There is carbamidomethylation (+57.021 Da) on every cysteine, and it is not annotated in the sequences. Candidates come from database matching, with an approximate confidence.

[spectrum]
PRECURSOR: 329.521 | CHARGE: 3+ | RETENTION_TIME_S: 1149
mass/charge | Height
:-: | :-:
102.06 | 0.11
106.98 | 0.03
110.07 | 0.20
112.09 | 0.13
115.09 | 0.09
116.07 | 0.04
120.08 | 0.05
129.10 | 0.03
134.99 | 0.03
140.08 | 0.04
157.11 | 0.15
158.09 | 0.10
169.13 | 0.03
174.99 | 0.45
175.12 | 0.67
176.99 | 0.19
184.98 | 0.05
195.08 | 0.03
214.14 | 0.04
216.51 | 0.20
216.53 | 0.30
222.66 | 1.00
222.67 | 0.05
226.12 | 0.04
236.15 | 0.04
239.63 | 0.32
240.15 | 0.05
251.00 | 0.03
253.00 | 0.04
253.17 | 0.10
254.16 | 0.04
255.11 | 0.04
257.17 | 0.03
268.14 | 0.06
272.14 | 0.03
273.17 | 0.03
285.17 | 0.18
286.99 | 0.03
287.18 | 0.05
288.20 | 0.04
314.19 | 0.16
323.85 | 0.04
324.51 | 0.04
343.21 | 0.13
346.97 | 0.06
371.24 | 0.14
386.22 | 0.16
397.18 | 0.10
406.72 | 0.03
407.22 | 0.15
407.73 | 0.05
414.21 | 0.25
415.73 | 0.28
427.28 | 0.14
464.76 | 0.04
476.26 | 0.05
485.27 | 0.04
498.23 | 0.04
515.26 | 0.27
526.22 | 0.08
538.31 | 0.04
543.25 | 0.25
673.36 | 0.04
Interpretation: RQEELRR - 80%; alternatively none of these - 20%
Precursor neutral mass: 985.541 Da
Peaks accounted for: 222.66 y3^2; 175.12 y1; 415.73 y6^2; 515.26 a4; 414.21 b3; 543.25 b4; 285.17 b2; 386.22 a3; 314.19 y2-NH3; 157.11 y1-H2O; 407.22 y6-NH3^2; 427.28 y3-NH3; 112.09 imm R-NH3; 102.06 imm E; 158.09 y1-NH3; 397.18 b3-NH3; 526.22 b4-NH3; 268.14 b2-NH3; 287.18 y4^2; 214.14 y3-NH3^2; 323.85 precursor-NH3^3; 257.17 a2; 406.72 b6^2

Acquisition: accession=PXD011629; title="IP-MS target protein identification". Sample details: material: SDS-PAGE gel band of immunoprecipitate; treatment: immunoprecipitation with monoclonal antibody; extract: antibody pull-down, in-gel digest. Protein cleavage by trypsin. The spectra were recorded with HCD fragmentation.